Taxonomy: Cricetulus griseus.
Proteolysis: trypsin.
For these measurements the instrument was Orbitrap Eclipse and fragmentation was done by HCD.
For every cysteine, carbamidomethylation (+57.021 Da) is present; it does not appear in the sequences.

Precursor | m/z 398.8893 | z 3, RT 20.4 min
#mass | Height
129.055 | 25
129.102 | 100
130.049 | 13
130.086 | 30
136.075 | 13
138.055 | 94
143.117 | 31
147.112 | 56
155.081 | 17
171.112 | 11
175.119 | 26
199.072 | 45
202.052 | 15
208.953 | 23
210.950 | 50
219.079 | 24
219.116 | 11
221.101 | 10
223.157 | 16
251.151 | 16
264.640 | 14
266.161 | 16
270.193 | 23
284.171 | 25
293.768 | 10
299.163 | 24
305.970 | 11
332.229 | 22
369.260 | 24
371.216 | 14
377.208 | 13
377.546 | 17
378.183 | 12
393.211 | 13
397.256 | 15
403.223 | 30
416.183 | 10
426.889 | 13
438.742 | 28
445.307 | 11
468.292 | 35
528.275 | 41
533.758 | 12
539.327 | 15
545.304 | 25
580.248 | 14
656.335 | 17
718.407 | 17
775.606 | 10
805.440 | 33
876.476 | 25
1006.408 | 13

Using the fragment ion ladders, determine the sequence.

Neutral mass 1193.646 Da (precursor m/z 398.8893, 3+).

Starting from water plus a proton (19.018), the y series reads from the C-terminus:
y1 147.112: +128.094 = K
y2 284.171: +137.059 = H
y3 397.256: +113.085 = L/I
y4 468.292: +71.036 = A
y5 539.327: +71.035 = A
Gap between the last y ion and the whole peptide (MH+): 655.33 = residues left unassigned

The b ions, taken from the N-terminus, build up from a proton (1.007):
b2 270.193: +269.186 = a mass that would fit L/I + R
b4 528.275: +258.082 = perhaps E + E
b5 656.335: +128.060 = Q

What the steps support is {269.186}{258.082}QAALHK; they leave the rest open. I and L are not distinguished.

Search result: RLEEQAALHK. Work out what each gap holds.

RL accounts for the 269.186 gap (calc. 269.185).
EE accounts for the 258.082 gap (calc. 258.085).
Whole peptide: calculated 1193.652 Da, measured 1193.646.

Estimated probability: 0.99
Annotated peaks:
mz,ion
147.11,y1
284.17,y2
397.26,y3
468.29,y4
539.33,y5
270.19,b2
528.28,b4
264.64,b4(2+)
656.34,b5
129.10,y1-H2O
130.09,y1-NH3
266.16,y2-H2O
393.21,parent-NH3(3+)